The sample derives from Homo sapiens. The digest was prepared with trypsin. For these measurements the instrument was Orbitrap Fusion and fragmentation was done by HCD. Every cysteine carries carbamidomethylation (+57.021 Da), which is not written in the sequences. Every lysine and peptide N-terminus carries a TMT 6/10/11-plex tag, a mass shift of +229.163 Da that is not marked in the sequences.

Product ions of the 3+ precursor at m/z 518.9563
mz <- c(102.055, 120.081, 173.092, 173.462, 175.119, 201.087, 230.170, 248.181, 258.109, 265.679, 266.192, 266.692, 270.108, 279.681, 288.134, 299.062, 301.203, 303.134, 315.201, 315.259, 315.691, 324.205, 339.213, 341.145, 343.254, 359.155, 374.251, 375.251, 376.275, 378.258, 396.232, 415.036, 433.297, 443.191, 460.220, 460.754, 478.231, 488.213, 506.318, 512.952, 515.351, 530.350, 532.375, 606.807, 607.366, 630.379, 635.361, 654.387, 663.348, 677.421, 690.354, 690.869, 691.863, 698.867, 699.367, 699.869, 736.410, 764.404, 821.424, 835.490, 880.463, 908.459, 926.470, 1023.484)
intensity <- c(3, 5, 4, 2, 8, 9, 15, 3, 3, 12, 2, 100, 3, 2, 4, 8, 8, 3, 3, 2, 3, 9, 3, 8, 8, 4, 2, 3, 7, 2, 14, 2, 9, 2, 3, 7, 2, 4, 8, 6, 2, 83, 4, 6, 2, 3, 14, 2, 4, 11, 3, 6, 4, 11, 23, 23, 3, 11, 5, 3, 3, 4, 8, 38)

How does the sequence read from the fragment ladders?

At charge 3+, a precursor m/z of 518.9563 gives a neutral mass of 1553.847 Da.

The b ladder begins at 1.007 (a proton) and is read from the N-terminus:
b1 343.254: +342.247 = L/I with the terminal +229.16
b2 506.318: +163.064 = Y
b3 635.361: +129.043 = E
b4 764.404: +129.043 = E
b5 821.424: +57.020 = G
b6 908.459: +87.035 = S
b7 1023.484: +115.025 = perhaps D
Step from the final b ion to the whole peptide (MH+ - H2O): 513.36 = a gap consistent with K(+229.16) + R

Sequence with mass gaps: LYEEGS<115.025><513.36>. I and L are not distinguished.

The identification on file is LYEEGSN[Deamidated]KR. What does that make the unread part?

The gap of 115.025 is N[Deamidated], calculated 115.027.
The gap of 513.36 is K[TMT6plex]R, calculated 513.359.
Calculated mass 1553.846 Da; observed 1553.847 Da.

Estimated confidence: very high, 99%
Peak labels: y2++ (266.692) | b7 (1023.484) | tag ion (230.170) | b3 (635.361) | y5++ (396.232) | b4 (764.404) | y3++ (324.205) | b1 (343.254) | y1 (175.119) | b2 (506.318) | y6++ (460.754) | b8++ (690.869) | parent-H2O+++ (512.952) | y8++ (606.807) | b5 (821.424) | y2 (532.375) | b6 (908.459) | a4 (736.410) | y3-NH3++ (315.691) | y3-NH3 (630.379) | immonium E (102.055) | a6 (880.463) | a1 (315.259) | a3 (607.366) | y2-NH3 (515.351)